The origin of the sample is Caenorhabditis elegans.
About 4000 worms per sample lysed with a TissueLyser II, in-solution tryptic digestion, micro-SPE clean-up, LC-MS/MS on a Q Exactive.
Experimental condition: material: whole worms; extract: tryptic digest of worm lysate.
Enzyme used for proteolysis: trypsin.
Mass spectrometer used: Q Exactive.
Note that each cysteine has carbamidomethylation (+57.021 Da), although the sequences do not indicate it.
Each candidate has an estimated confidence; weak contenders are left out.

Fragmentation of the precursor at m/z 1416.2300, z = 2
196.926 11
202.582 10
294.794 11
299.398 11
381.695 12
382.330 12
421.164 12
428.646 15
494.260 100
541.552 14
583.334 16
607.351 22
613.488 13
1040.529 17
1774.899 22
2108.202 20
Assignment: ADLGIICGSGLGPIGDTVQDATILPYSK
P(correct): 60%
Lower-ranked matches: none of these (40%)
Neutral mass: 2830.445 Da
Ion assignments: 494.260 y4, 607.351 y5, 1774.899 y17, 583.334 b6